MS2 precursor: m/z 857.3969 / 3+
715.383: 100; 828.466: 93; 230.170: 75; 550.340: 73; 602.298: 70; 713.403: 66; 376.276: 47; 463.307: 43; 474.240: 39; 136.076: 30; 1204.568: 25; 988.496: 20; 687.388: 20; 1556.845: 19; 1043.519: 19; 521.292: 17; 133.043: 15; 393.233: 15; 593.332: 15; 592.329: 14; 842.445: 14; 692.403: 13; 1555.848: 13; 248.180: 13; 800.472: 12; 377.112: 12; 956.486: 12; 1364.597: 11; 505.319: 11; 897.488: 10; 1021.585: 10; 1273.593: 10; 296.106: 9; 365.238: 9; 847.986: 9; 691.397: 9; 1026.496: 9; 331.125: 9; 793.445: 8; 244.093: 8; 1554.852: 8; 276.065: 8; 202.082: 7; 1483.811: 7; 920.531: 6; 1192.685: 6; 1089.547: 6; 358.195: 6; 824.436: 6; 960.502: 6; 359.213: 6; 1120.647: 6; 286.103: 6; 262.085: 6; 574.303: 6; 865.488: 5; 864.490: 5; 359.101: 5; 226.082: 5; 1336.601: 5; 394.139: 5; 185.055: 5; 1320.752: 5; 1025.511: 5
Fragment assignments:
133.043: imm(C(cam))
136.076: imm(Y)
202.082: SN internal
230.170: intact tag
244.093: DQ internal
262.085: C[Carbamidomethyl]T internal
276.065: DC[Carbamidomethyl] internal
331.125: SNE internal
359.101: C[Carbamidomethyl]TD-H2O internal
359.213: b1
376.276: y1
377.112: C[Carbamidomethyl]TD internal
463.307: y2
474.240: b2
550.340: y3
574.303: a3
602.298: b3
687.388: a4
713.403: y4
715.383: b4
800.472: a5
824.436: y5-H2O
828.466: b5
842.445: y5
956.486: y6
960.502: a6
988.496: b6
1025.511: y7-H2O
1026.496: y7-NH3
1043.519: y7
1089.547: b7
1204.568: b8
1336.601: a9
1364.597: b9
Candidates:
#1 [TMT6plex]-EDQLLC[Carbamidomethyl]TDC[Carbamidomethyl]YSNEYSSK[TMT6plex]	very strong, 99%
Modifications: a TMT 6/10/11-plex tag on the N-terminus, carbamidomethylation on C6, carbamidomethylation on C9 and a TMT 6/10/11-plex tag on K17
Theoretical neutral mass: 2569.1718 Da
Precursor mass error: -1.1 ppm
Share of listed intensity explained: 76%
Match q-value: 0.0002
Protein: Four and a half LIM domains protein 2 (FHL2, Q14192)
Location: 84-100
Protein's organism: Homo sapiens
Neutral mass: 2569.169 Da
Residues whose order the peaks leave open: none

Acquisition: Organism of origin: Homo sapiens. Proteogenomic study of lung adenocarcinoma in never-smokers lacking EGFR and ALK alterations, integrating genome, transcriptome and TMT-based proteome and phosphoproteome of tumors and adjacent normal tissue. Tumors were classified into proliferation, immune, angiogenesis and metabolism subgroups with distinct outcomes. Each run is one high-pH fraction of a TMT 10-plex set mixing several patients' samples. Recorded for this sample: material: lung tissue; clinical group: never-smoker lung adenocarcinoma without EGFR or ALK alteration; extract: tryptic peptides, high-pH reversed-phase fraction, global proteome; fraction: 17. Proteolysis was carried out with trypsin. MS/MS on Q Exactive, fragmentation by HCD.